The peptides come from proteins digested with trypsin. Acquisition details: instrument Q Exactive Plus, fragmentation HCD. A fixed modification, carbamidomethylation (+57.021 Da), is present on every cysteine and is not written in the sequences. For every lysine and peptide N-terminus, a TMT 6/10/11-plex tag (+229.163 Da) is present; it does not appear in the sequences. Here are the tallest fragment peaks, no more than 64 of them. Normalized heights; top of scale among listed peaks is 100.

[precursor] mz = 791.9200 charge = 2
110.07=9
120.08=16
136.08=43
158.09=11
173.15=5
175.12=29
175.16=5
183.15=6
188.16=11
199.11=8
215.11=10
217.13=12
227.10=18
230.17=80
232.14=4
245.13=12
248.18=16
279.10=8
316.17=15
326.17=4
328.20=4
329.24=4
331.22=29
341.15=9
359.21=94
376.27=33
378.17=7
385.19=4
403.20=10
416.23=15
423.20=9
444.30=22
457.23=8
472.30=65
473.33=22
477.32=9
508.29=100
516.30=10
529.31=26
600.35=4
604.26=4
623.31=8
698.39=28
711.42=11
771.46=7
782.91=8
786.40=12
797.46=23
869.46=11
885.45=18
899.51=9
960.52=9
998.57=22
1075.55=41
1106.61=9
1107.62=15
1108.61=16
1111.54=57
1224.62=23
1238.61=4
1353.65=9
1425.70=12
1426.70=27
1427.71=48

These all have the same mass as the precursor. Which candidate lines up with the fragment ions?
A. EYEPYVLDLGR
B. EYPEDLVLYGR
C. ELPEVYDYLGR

Answer: C

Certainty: very strong, 99%
Peak assignments: y4 (508.29), b1 (359.21), whole tag (230.17), b2 (472.30), y9 (1111.54), Imm-Y (136.08), b7 (1075.55), y1 (175.12), a1 (331.22), b4 (698.39), b5 (797.46), y10 (1224.62), a2 (444.30), int(PE) (227.10), y7 (885.45), y1-NH3 (158.09), y2-NH3 (215.11), b6 (960.52), int(PE-CO) (199.11), int(YD) (279.10), precursor-H2O++ (782.91), y5 (623.31), int(VYD) (378.17), y2 (232.14), int(PEVYD) (604.26), int(PEV) (326.17), b8 (1238.61), y3-NH3 (328.20)